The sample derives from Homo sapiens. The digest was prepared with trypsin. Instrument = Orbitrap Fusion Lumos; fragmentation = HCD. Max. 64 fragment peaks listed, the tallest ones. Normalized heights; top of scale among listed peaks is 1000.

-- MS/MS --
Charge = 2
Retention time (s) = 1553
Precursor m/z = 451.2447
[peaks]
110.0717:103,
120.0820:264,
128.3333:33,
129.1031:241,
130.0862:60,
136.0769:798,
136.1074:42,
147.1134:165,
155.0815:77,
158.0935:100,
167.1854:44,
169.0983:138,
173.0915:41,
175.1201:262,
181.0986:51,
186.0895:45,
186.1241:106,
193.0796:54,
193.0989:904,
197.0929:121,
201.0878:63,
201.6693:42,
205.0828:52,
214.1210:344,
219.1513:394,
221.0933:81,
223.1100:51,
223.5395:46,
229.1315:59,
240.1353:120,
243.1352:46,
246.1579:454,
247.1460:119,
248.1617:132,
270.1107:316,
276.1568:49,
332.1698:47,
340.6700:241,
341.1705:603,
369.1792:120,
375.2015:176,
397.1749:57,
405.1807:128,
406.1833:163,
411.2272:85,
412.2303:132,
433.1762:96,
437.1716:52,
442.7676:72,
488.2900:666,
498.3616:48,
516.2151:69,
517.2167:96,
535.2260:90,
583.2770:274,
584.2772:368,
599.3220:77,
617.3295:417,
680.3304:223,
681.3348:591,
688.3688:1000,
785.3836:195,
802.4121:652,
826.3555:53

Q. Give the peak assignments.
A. 175.1201: y1; 246.1579: y2; 375.2015: y3; 488.2900: y4; 617.3295: y5; 688.3688: y6; 802.4121: y7; 214.1210: b2; 158.0935: y1-NH3; 229.1315: y2-NH3; 599.3220: y5-H2O; 785.3836: y7-NH3; 197.0929: b2-NH3; 397.1749: b4-NH3; 186.1241: a2

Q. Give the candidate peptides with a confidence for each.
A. VNAELQ[Deamidated]AR
Assignment confidence: high